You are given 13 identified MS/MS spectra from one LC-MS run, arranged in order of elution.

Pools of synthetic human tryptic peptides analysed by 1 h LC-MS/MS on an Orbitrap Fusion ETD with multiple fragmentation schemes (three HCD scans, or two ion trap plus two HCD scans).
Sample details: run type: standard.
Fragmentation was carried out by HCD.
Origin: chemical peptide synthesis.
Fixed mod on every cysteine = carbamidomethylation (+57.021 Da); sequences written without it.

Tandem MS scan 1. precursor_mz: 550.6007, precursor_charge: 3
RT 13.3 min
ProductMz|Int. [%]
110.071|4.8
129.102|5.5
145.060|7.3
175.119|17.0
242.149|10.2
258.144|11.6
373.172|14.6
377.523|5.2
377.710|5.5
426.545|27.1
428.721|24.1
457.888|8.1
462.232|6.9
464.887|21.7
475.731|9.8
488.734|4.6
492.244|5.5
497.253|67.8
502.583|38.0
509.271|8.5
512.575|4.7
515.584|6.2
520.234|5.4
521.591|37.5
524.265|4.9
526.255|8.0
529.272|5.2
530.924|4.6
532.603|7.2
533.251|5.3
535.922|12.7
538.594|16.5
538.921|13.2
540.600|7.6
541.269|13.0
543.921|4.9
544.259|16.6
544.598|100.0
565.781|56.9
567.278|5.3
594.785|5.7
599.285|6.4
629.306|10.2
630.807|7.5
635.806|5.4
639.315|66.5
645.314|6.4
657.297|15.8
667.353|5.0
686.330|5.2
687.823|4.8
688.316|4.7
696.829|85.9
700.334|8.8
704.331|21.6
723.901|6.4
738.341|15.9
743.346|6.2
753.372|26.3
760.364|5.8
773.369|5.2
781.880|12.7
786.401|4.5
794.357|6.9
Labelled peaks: 175.119: y1 +R, 462.232: y4 +TGE, 599.285: y5 +H, 700.334: y6 +T, 428.721: y7^2 +R, 497.253: y8^2 +H, 565.781: y9^2 +H, 639.315: y10^2 +F, 696.829: y11^2 +D, 464.887: y11^3, 753.372: y12^2 +L, 502.583: y12^3, 781.880: y13^2 +G, 521.591: y13^3, 145.060: b2 +SG, 258.144: b3 +L, 373.172: b4 +D, 520.234: b5 +F, 657.297: b6 +H, 794.357: b7 +H, 475.731: b8^2 +R, 526.255: b9^2 +T, 594.785: b10^2 +H, 645.314: b11^2 +T, 738.341: b13^2 +GE, 488.734: y8-NH3^2, 630.807: y10-NH3^2, 687.823: y11-H2O^2, 688.316: y11-NH3^2, 773.369: y13-NH3^2, 492.244: a5, 629.306: a6, 544.598: precursor-H2O^3, 110.071: immonium H
Rank 1: SGLDFHHRTHTGER - 0.99

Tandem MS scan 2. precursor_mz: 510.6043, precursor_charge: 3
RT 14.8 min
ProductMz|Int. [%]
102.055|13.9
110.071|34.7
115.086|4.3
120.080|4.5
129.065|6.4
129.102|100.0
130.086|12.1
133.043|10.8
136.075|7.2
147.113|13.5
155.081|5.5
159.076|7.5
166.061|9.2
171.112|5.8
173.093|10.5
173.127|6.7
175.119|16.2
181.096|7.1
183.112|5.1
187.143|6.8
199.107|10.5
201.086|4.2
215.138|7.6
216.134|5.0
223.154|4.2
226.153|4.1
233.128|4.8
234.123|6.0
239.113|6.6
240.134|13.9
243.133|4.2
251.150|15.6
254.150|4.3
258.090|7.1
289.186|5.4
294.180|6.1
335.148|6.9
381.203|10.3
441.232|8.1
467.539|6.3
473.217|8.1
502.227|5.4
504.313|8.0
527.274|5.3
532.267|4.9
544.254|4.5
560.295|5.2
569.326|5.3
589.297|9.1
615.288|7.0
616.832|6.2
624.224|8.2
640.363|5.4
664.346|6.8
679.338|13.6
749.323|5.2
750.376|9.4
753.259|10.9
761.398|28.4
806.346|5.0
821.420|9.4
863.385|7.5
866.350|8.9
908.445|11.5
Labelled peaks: 147.113: y1 +K, 289.186: y3 +AA, 504.313: y5 +SK, 664.346: y6 +C, 761.398: y7 +P, 381.203: y7^2, 201.086: b2 +AE, 527.274: b5 +KPT, 640.363: b6 +L, 129.102: y1-H2O, 130.086: y1-NH3, 173.093: a2, 102.055: immonium E, 133.043: immonium C(cam)
Rank 1: AEKPTLEPCSKAAK - 0.99

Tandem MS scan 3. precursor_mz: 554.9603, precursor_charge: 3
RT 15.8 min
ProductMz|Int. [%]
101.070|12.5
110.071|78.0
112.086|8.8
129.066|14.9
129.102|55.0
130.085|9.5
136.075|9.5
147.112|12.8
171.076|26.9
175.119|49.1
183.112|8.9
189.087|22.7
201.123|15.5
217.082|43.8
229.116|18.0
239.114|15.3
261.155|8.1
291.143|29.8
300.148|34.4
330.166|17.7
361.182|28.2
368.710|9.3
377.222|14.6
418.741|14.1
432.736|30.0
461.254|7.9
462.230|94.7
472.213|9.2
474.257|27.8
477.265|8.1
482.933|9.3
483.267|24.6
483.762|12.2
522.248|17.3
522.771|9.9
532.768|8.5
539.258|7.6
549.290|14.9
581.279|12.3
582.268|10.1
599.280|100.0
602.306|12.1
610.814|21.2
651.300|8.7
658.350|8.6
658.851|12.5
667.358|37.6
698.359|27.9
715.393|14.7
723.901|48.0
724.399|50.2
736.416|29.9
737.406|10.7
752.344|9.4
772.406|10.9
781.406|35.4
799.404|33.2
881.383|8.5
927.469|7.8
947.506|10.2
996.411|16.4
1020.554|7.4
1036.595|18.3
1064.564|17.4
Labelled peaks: 175.119: y1 +R, 361.182: y3 +GE, 462.230: y4 +T, 599.280: y5 +H, 300.148: y5^2, 698.359: y6 +V, 799.404: y7 +T, 927.469: y8 +Q, 532.768: y9^2 +H, 610.814: y10^2 +R, 667.358: y11^2 +I, 723.901: y12^2 +L, 482.933: y12^3, 781.406: y13^2 +D, 217.082: b2 +TD, 330.166: b3 +L, 736.416: b6 +IRH, 368.710: b6^2, 432.736: b7^2 +Q, 483.267: b8^2 +T, 581.279: y5-H2O, 582.268: y5-NH3, 291.143: y5-H2O^2, 602.306: y10-NH3^2, 658.350: y11-H2O^2, 658.851: y11-NH3^2, 715.393: y12-NH3^2, 772.406: y13-H2O^2, 947.506: b8-H2O, 474.257: b8-H2O^2, 189.087: a2, 549.290: precursor-NH3^3, 183.112: internal TV-H2O, 201.123: internal TV, 229.116: internal DL, 239.114: internal HT, 101.070: immonium Q, 110.071: immonium H, 112.086: immonium R-NH3, 724.399: y12^2 iso1
Rank 1: TDLIRHQTVHTGER - 0.99

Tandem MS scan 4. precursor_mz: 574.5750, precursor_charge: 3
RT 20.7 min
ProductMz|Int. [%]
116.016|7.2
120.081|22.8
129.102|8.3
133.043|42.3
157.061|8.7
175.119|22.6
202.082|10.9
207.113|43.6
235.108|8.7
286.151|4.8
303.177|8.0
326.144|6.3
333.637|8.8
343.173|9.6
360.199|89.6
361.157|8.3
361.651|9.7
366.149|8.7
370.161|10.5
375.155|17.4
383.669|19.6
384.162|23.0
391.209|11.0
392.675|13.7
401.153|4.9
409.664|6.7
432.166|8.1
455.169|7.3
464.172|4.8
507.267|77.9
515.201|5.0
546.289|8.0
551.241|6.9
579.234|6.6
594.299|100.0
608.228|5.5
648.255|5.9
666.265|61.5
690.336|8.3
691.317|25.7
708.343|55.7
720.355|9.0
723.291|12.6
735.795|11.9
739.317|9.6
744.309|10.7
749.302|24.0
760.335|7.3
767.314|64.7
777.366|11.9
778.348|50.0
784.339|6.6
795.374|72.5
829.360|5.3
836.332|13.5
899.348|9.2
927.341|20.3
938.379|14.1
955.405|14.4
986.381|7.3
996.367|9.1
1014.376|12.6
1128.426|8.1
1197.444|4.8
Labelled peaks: 175.119: y1 +R, 303.177: y2 +Q, 360.199: y3 +G, 507.267: y4 +F, 594.299: y5 +S, 708.343: y6 +N, 795.374: y7 +S, 955.405: y8 +C, 744.309: y12^2, 235.108: b2 +SF, 391.209: b3 +R, 551.241: b4 +C, 666.265: b5 +D, 333.637: b5^2, 767.314: b6 +T, 384.162: b6^2, 927.341: b7 +C, 464.172: b7^2, 1014.376: b8 +S, 1128.426: b9 +N, 608.228: b10^2 +S, 286.151: y2-NH3, 343.173: y3-NH3, 690.336: y6-H2O, 691.317: y6-NH3, 777.366: y7-H2O, 778.348: y7-NH3, 938.379: y8-NH3, 735.795: y12-NH3^2, 648.255: b5-H2O, 749.302: b6-H2O, 375.155: b6-H2O^2, 455.169: b7-H2O^2, 996.367: b8-H2O, 1197.444: b10-H2O, 207.113: a2, 739.317: a6, 899.348: a7, 986.381: a8, 202.082: internal SN, 432.166: internal RCD, 579.234: internal FRCD, 120.081: immonium F, 133.043: immonium C(cam)
Rank 1: SFRCDTCSNSFGQR - 0.99

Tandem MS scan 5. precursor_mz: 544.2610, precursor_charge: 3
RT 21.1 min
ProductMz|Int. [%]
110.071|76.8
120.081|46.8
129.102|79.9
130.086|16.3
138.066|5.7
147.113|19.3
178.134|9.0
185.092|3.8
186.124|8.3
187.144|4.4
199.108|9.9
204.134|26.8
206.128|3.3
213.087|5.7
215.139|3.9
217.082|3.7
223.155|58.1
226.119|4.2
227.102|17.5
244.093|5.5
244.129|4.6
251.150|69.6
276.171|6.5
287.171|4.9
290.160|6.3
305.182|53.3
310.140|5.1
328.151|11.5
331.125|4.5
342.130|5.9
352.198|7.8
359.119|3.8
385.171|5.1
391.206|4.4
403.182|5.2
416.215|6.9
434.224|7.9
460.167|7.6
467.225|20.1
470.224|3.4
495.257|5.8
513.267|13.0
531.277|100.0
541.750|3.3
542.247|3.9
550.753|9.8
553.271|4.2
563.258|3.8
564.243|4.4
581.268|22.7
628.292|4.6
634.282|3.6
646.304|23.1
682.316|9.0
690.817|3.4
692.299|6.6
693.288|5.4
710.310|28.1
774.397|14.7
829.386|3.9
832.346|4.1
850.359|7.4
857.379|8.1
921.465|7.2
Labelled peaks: 147.113: y1 +K, 204.134: y2 +G, 305.182: y3 +T, 434.224: y4 +E, 531.277: y5 +P, 646.304: y6 +D, 774.397: y7 +K, 921.465: y8 +F, 690.817: y12^2, 251.150: b2 +HL, 352.198: b3 +T, 467.225: b4 +D, 581.268: b5 +N, 710.310: b6 +E, 857.379: b7 +F, 550.753: b9^2 +KD, 129.102: y1-H2O, 130.086: y1-NH3, 186.124: y2-H2O, 287.171: y3-H2O, 416.215: y4-H2O, 513.267: y5-H2O, 628.292: y6-H2O, 563.258: b5-H2O, 564.243: b5-NH3, 692.299: b6-H2O, 693.288: b6-NH3, 541.750: b9-H2O^2, 223.155: a2, 553.271: a5, 682.316: a6, 829.386: a7, 185.092: internal DP-CO, 187.144: internal LT-CO, 199.108: internal PE-CO, 213.087: internal DP, 215.139: internal LT, 217.082: internal TD, 227.102: internal PE, 244.093: internal NE, 244.129: internal KD, 276.171: internal FK, 310.140: internal PET-H2O, 328.151: internal PET, 331.125: internal TDN, 342.130: internal DPE, 359.119: internal DNE, 385.171: internal PETG, 460.167: internal TDNE, 470.224: internal KDPE, 110.071: immonium H, 120.081: immonium F, 542.247: b9-H2O^2 iso1
Rank 1: HLTDNEFKDPETGK - 0.99

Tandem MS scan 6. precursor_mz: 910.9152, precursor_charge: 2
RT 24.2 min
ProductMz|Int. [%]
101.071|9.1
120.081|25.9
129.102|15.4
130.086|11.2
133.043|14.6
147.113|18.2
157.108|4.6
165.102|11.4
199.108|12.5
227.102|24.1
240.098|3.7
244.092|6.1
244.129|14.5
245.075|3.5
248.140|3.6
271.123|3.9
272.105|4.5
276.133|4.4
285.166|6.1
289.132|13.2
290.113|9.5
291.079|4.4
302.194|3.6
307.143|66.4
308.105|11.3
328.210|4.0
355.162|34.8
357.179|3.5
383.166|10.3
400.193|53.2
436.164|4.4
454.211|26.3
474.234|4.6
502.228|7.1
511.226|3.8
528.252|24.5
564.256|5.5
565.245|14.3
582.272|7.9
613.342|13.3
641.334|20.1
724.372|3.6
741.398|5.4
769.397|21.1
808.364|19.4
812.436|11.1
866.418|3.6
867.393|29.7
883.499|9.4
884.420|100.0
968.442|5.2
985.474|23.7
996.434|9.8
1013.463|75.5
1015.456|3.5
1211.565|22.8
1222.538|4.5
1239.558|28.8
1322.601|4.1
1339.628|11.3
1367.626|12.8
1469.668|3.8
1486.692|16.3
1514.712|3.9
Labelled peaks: 147.113: y1 +K, 307.143: y2 +C, 454.211: y3 +F, 582.272: y4 +Q, 808.364: y6 +PE, 285.166: b2 +RQ, 400.193: b3 +D, 528.252: b4 +Q, 641.334: b5 +I, 769.397: b6 +Q, 884.420: b7 +D, 1013.463: b8 +E, 1239.558: b10 +PE, 1367.626: b11 +Q, 129.102: y1-H2O, 130.086: y1-NH3, 289.132: y2-H2O, 290.113: y2-NH3, 564.256: y4-H2O, 565.245: y4-NH3, 383.166: b3-NH3, 511.226: b4-NH3, 866.418: b7-H2O, 867.393: b7-NH3, 996.434: b8-NH3, 1222.538: b10-NH3, 613.342: a5, 741.398: a6, 985.474: a8, 1211.565: a10, 1339.628: a11, 199.108: internal EP-CO, 227.102: internal EP, 244.092: internal QD, 245.075: internal DE, 248.140: internal QF-CO, 276.133: internal QF, 308.105: internal FC, 355.162: internal PEQ, 357.179: internal DQI, 436.164: internal QFC, 502.228: internal PEQF, 101.071: immonium Q, 120.081: immonium F, 133.043: immonium C(cam)
Rank 1: RQDQIQDEPEQFCK - 0.99

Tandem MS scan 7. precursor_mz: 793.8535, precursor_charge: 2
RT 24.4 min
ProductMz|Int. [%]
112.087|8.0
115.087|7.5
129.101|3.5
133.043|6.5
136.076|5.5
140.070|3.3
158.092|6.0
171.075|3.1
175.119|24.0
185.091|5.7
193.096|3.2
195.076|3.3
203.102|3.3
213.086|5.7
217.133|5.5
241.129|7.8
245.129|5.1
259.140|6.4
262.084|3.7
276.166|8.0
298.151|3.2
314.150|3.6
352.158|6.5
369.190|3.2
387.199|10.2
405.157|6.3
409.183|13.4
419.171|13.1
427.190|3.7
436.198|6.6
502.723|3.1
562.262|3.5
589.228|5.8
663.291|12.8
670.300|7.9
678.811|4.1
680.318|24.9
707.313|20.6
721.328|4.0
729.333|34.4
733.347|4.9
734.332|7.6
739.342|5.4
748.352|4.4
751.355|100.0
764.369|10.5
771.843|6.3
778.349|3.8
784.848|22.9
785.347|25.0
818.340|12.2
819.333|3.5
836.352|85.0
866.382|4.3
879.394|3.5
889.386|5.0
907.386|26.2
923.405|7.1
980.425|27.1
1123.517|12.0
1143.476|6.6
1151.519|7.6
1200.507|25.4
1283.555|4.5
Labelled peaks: 175.119: y1 +R, 276.166: y2 +T, 436.198: y3 +C, 680.318: y5 +PF, 751.355: y6 +A, 866.382: y7 +D, 923.405: y8 +G, 980.425: y9 +G, 1143.476: y10 +Y, 1200.507: y11 +G, 678.811: y12^2 +R, 729.333: y13^2 +T, 387.199: b3 +ETR, 721.328: b7, 836.352: b8 +D, 907.386: b9 +A, 502.723: b10^2 +P, 1151.519: b11 +F, 158.092: y1-NH3, 259.140: y2-NH3, 419.171: y3-NH3, 663.291: y5-NH3, 733.347: y6-H2O, 734.332: y6-NH3, 670.300: y12-NH3^2, 213.086: b2-H2O, 369.190: b3-H2O, 427.190: b4-NH3, 352.158: b7-H2O^2, 818.340: b8-H2O, 819.333: b8-NH3, 889.386: b9-H2O, 203.102: a2, 879.394: a9, 1123.517: a11, 784.848: precursor-H2O^2, 785.347: precursor-NH3^2, 217.133: internal PF-CO, 245.129: internal PF, 262.084: internal CT, 405.157: internal PFC, 112.087: immonium R-NH3, 133.043: immonium C(cam), 136.076: immonium Y
Rank 1: ETRGYGGDAPFCTR - 0.99

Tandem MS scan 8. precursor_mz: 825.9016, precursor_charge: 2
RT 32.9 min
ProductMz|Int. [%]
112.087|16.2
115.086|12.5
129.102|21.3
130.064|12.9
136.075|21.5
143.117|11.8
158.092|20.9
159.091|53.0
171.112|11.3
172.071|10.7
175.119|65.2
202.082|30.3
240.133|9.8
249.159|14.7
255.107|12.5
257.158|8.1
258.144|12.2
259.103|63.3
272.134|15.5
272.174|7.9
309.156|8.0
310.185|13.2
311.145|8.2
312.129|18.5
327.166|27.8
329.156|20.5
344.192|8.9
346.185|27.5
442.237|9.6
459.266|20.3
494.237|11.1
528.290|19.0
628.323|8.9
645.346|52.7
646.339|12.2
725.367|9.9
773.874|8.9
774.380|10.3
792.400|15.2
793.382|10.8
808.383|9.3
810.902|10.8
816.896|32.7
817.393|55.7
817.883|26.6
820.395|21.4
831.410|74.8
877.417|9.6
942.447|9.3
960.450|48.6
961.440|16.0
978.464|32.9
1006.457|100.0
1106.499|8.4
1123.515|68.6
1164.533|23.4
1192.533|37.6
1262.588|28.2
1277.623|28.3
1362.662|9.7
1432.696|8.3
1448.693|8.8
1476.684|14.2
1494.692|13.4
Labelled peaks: 175.119: y1 +R, 346.185: y3 +GN, 459.266: y4 +L, 645.346: y5 +W, 774.380: y6 +E, 831.410: y7 +G, 960.450: y8 +E, 1123.515: y9 +Y, 725.367: y12^2 +GLR, 202.082: b2 +SN, 259.103: b3 +G, 528.290: b5 +LR, 820.395: b7 +YE, 877.417: b8 +G, 1006.457: b9 +E, 1192.533: b10 +W, 1476.684: b13 +LGN, 158.092: y1-NH3, 272.134: y2-NH3, 329.156: y3-NH3, 442.237: y4-NH3, 628.323: y5-NH3, 942.447: y8-H2O, 1106.499: y9-NH3, 1262.588: y10-NH3, 1432.696: y12-NH3, 773.874: y13-NH3^2, 792.400: a7, 978.464: a9, 1448.693: a13, 816.896: precursor-H2O^2, 817.393: precursor-NH3^2, 143.117: internal GL-CO, 171.112: internal GL, 172.071: internal NG, 112.087: immonium R-NH3, 136.075: immonium Y, 159.091: immonium W
Rank 1: SNGLRYEGEWLGNR - 0.99

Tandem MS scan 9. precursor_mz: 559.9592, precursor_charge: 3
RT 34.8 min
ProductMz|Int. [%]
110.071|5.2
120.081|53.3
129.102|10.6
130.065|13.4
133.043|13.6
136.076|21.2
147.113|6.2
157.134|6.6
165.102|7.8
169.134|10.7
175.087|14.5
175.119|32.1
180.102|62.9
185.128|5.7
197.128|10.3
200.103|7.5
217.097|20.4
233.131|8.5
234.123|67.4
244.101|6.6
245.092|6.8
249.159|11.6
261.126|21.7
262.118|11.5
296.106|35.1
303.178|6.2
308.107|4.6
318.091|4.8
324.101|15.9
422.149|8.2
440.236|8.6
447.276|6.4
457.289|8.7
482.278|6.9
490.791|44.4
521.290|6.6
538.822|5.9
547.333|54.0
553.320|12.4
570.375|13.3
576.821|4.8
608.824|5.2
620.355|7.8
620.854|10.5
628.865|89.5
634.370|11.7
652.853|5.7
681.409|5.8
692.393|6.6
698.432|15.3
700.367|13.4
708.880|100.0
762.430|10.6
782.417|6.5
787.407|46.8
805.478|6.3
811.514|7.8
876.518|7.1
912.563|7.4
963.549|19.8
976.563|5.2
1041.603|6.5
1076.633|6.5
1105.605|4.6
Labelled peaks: 175.119: y1 +R, 303.178: y2 +Q, 440.236: y3 +H, 553.320: y4 +I, 447.276: y7^2 +ALR, 490.791: y8^2 +S, 547.333: y9^2 +I, 628.865: y10^2 +Y, 708.880: y11^2 +C, 782.417: y12^2 +F, 262.118: b2 +NF, 422.149: b3 +C, 692.393: y5-NH3, 805.478: y6-NH3, 876.518: y7-NH3, 963.549: y8-NH3, 482.278: y8-NH3^2, 1076.633: y9-NH3, 538.822: y9-NH3^2, 620.355: y10-NH3^2, 700.367: y11-NH3^2, 245.092: b2-NH3, 234.123: a2, 157.134: internal AL-CO, 185.128: internal AL, 296.106: internal CY-CO, 308.107: internal FC, 324.101: internal CY, 110.071: immonium H, 120.081: immonium F, 133.043: immonium C(cam), 136.076: immonium Y, 620.854: y10-NH3^2 iso1
Rank 1: NFCYISALRIHQR - 0.99

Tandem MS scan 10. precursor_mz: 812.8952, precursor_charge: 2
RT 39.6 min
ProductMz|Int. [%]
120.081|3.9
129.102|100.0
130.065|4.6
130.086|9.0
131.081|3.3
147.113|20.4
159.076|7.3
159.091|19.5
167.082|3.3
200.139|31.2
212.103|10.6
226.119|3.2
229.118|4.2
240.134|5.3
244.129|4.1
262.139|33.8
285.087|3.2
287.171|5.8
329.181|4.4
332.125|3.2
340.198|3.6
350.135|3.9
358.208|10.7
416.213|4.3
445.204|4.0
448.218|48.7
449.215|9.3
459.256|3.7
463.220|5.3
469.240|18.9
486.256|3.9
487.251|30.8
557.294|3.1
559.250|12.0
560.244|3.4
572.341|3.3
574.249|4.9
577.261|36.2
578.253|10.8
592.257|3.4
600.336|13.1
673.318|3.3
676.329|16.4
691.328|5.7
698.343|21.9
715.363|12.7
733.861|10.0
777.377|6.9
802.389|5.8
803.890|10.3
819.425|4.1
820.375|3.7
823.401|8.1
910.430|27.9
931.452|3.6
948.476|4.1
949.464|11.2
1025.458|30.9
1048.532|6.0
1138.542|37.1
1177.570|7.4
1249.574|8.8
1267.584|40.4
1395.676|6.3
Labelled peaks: 147.113: y1 +K, 262.139: y2 +D, 448.218: y3 +W, 577.261: y4 +E, 676.329: y5 +V, 823.401: y6 +F, 910.430: y7 +S, 1025.458: y8 +D, 1138.542: y9 +L, 1267.584: y10 +E, 1395.676: y11 +K, 698.343: y11^2, 733.861: y12^2 +A, 777.377: y13^2 +S, 159.076: b2 +AS, 358.208: b4 +AK, 487.251: b5 +E, 600.336: b6 +L, 715.363: b7 +D, 802.389: b8 +S, 949.464: b9 +F, 1048.532: b10 +V, 1177.570: b11 +E, 129.102: y1-H2O, 130.086: y1-NH3, 244.129: y2-H2O, 559.250: y4-H2O, 1249.574: y10-H2O, 212.103: b3-H2O, 340.198: b4-H2O, 469.240: b5-H2O, 931.452: b9-H2O, 673.318: b12-H2O^2, 131.081: a2, 459.256: a5, 572.341: a6, 803.890: precursor-H2O^2, 200.139: internal AK, 229.118: internal LD, 287.171: internal SAK, 329.181: internal AKE, 332.125: internal DSF-H2O, 350.135: internal DSF, 416.213: internal SAKE, 463.220: internal LDSF, 486.256: internal KELD, 120.081: immonium F, 159.091: immonium W
Rank 1: ASAKELDSFVEWDK - 0.99

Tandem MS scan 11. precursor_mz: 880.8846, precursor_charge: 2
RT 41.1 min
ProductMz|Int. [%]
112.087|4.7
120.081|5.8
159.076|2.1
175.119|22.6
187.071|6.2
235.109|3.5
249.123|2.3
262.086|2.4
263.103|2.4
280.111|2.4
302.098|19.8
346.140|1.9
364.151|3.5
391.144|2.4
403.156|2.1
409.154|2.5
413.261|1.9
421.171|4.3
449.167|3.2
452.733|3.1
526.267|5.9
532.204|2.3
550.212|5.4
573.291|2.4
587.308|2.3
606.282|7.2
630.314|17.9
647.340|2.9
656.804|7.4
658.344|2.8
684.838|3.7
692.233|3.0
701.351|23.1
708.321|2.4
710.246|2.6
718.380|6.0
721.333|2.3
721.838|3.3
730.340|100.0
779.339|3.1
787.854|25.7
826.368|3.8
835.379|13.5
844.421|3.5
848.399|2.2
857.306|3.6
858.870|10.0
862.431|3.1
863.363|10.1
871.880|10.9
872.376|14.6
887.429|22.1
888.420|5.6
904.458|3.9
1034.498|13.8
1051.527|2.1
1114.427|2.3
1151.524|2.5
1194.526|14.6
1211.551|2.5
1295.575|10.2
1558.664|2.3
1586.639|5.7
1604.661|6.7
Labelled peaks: 175.119: y1 +R, 647.340: y5, 718.380: y6 +A, 904.458: y7 +W, 452.733: y7^2, 1051.527: y8 +F, 526.267: y8^2, 1211.551: y9 +C, 606.282: y9^2, 656.804: y10^2 +T, 730.340: y11^2 +F, 787.854: y12^2 +D, 187.071: b2 +GE, 302.098: b3 +D, 449.167: b4 +F, 550.212: b5 +T, 710.246: b6 +C, 857.306: b7 +F, 1114.427: b9 +WA, 1586.639: b13, 413.261: y3-NH3, 573.291: y4-NH3, 630.314: y5-NH3, 701.351: y6-NH3, 887.429: y7-NH3, 1034.498: y8-NH3, 1194.526: y9-NH3, 1295.575: y10-NH3, 721.333: y11-H2O^2, 779.339: y12-NH3^2, 532.204: b5-H2O, 692.233: b6-H2O, 159.076: a2, 421.171: a4, 1558.664: a13, 871.880: precursor-H2O^2, 872.376: precursor-NH3^2, 235.109: internal DF-CO, 249.123: internal FT, 262.086: internal TC, 263.103: internal DF, 346.140: internal DFT-H2O, 364.151: internal DFT, 391.144: internal FTC-H2O, 409.154: internal FTC, 112.087: immonium R-NH3, 120.081: immonium F, 721.838: y11-H2O^2 iso1
Rank 1: GEDFTCFWAGCVRR - 0.99

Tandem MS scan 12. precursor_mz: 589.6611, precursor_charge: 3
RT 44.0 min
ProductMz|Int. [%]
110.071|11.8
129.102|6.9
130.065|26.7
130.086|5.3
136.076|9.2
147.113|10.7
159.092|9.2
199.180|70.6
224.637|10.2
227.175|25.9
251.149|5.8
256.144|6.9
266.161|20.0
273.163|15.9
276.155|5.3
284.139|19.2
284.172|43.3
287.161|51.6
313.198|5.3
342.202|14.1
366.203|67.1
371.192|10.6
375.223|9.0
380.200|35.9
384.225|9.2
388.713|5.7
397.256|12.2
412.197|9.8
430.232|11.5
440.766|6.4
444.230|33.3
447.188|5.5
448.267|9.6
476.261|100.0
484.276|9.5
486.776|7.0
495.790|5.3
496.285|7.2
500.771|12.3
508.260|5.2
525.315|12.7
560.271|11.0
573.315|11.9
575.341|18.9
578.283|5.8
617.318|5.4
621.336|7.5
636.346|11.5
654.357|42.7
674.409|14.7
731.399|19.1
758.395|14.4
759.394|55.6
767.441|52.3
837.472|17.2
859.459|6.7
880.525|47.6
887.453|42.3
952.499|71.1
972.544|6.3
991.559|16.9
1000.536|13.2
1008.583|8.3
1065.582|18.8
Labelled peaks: 147.113: y1 +K, 284.172: y2 +H, 397.256: y3 +I, 525.315: y4 +Q, 654.357: y5 +E, 767.441: y6 +L, 384.225: y6^2, 880.525: y7 +L, 440.766: y7^2, 1008.583: y8 +Q, 313.198: b3 +GRV, 476.261: b4 +Y, 573.315: b5 +P, 287.161: b5^2, 759.394: b6 +W, 380.200: b6^2, 887.453: b7 +Q, 444.230: b7^2, 1000.536: b8 +L, 500.771: b8^2, 129.102: y1-H2O, 130.086: y1-NH3, 266.161: y2-H2O, 636.346: y5-H2O, 375.223: y6-H2O^2, 991.559: y8-NH3, 495.790: y8-H2O^2, 496.285: y8-NH3^2, 371.192: b6-H2O^2, 448.267: a4, 731.399: a6, 859.459: a7, 972.544: a8, 199.180: internal LL-CO, 227.175: internal LL, 251.149: internal IH, 256.144: internal PW-CO, 284.139: internal PW, 412.197: internal PWQ, 484.276: internal QLLE, 110.071: immonium H, 136.076: immonium Y, 159.092: immonium W
Rank 1: GRVYPWQLLEQIHK - 0.99

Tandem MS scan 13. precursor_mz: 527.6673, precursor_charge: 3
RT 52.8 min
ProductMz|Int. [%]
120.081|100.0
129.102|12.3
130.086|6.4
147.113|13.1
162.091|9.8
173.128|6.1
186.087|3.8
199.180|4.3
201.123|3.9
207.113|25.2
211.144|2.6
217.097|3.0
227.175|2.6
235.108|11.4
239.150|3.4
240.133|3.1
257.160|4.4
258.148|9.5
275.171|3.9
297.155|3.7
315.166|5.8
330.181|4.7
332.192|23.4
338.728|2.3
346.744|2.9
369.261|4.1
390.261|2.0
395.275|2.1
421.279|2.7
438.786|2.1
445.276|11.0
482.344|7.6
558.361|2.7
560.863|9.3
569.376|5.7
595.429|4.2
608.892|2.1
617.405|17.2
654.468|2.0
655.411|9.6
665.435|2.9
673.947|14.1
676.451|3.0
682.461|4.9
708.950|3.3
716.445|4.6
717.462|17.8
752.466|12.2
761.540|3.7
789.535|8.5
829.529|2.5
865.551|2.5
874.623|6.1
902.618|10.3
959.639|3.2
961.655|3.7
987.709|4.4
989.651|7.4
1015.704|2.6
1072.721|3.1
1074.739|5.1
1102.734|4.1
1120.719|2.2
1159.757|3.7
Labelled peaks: 147.113: y1 +K, 275.171: y2 +Q, 332.192: y3 +G, 445.276: y4 +I, 558.361: y5 +L, 655.411: y6 +P, 752.466: y7 +P, 865.551: y8 +L, 1120.719: y10 +VR, 560.863: y10^2, 617.405: y11^2 +I, 673.947: y12^2 +I, 717.462: y13^2 +S, 235.108: b2 +FS, 716.445: b6, 829.529: b7 +L, 129.102: y1-H2O, 130.086: y1-NH3, 257.160: y2-H2O, 315.166: y3-NH3, 608.892: y11-NH3^2, 665.435: y12-NH3^2, 217.097: b2-H2O, 330.181: b3-H2O, 207.113: a2, 173.128: internal SI-CO, 186.087: internal GQ, 199.180: internal II-CO, 201.123: internal SI, 211.144: internal LP, 227.175: internal II, 369.261: internal IVR, 421.279: internal LPPL, 482.344: internal IIVR, 120.081: immonium F
Rank 1: FSIIVRLPPLIGQK - 0.99